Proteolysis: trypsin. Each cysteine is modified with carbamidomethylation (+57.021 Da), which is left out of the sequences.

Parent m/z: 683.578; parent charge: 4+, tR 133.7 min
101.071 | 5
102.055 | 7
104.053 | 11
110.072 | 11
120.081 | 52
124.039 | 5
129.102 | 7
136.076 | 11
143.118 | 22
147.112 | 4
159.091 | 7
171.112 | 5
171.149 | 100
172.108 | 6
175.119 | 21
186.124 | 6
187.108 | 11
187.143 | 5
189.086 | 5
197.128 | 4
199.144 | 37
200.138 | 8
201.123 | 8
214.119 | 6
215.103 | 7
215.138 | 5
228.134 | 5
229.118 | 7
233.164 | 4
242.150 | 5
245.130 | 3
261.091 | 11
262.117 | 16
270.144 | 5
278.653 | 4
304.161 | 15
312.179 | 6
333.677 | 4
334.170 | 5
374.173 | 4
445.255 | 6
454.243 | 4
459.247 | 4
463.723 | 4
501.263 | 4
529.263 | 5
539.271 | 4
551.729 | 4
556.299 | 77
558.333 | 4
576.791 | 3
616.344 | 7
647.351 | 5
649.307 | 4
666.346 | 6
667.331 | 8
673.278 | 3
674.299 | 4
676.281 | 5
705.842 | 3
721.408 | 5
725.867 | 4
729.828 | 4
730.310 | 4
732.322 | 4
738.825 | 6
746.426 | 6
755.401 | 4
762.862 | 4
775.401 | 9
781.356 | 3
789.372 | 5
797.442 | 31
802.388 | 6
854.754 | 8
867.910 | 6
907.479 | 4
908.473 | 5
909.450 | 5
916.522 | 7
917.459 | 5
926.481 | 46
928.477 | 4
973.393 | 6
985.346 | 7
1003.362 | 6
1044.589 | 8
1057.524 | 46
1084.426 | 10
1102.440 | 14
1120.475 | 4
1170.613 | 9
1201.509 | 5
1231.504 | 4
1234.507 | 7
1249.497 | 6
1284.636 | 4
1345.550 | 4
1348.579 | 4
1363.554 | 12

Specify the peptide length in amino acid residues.
Residues: 23.

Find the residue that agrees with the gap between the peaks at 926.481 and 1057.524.
Spacing 131.043 -> methionine (M), residue mass 131.040.

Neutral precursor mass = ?
Computed: 2730.283 Da. Method: (m/z − 1.00728) × 4.

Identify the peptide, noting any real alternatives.
VVESGDQDHSFVFNIMEIQPFHR
Posterior probability: 99%

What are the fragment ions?
mz,ion
171.15,a2
556.30,y4
120.08,F immonium
1057.52,y8
926.48,y7
199.14,b2
797.44,y6
175.12,y1
262.12,FN internal
110.07,H immonium
261.09,ME internal
104.05,M immonium
1170.61,y9
667.33,y5-NH3
201.12,VE-CO internal
200.14,NI-CO internal
229.12,VE internal
102.06,E immonium
312.18,y2
909.45,y7-NH3
529.26,y8 2+
228.13,NI internal
101.07,Q immonium
242.15,IQ internal
334.17,y5-NH3 2+
908.47,y7-H2O
270.14,y4-NH3 2+
1201.51,b11
539.27,y4-NH3
374.17,IME internal
1284.64,y10
459.25,y3
278.65,y4 2+
245.13,IM internal
781.36,b14 2+